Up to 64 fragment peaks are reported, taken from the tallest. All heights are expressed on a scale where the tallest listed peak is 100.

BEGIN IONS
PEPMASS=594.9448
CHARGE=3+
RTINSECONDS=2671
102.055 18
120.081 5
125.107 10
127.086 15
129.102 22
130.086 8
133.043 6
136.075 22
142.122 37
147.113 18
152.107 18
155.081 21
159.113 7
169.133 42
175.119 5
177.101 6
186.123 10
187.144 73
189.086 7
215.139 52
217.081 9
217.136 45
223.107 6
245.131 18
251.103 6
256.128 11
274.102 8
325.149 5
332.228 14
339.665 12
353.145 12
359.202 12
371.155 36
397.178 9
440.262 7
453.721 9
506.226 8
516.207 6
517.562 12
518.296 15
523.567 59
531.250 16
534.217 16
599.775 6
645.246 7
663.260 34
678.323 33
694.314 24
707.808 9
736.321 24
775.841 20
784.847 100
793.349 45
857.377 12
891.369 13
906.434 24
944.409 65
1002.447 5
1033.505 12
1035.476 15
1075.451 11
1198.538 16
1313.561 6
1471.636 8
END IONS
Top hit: LTPGTDYEIDC[Carbamidomethyl]GEGKK
Posterior probability: 0.99
Modified residues: carbamidomethylation on C11 | Monoisotopic mass: 1781.8142 Da | Precursor mass error: -0.9 ppm | Matched intensity: 65% | Precursor neutral mass: 1781.813 Da
Fragment ions: 102.06 (imm(E)), 127.09 (int(PG-CO)), 129.10 (y1-H2O), 130.09 (y1-NH3), 133.04 (imm(C(cam))), 136.08 (imm(Y)), 147.11 (y1), 155.08 (int(PG)), 186.12 (int(GK)), 187.14 (a2), 189.09 (int(TD-CO)), 215.14 (b2), 217.08 (int(TD)), 256.13 (int(TPG)), 274.10 (int(GTD)), 332.23 (y3), 339.67 (y6++), 371.16 (int(PGTD)), 397.18 (y7++), 453.72 (y8++), 518.30 (y5), 523.57 (y14+++), 534.22 (int(PGTDY)), 599.78 (y10++), 663.26 (int(PGTDYE)), 678.32 (y6), 707.81 (y12++), 736.32 (y13++), 775.84 (y14-H2O++), 784.85 (y14++), 793.35 (y7), 906.43 (y8), 1035.48 (y9), 1198.54 (y10), 1313.56 (y11), 1471.64 (y13)

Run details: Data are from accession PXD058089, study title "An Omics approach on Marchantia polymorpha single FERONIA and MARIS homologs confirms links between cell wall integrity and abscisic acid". Taxon: Marchantia polymorpha. Recorded for this sample: run type: fraction series; material: thallus with rhizoids; pooled conditions: Tak-1, Tak-2, Mpfer-1, Mpmri-1; extract: strong cation exchange fractionation; fraction: SCX fraction 5. Protease: trypsin. The peptide ions were fragmented by HCD; the mass spectrometer was Q Exactive Plus.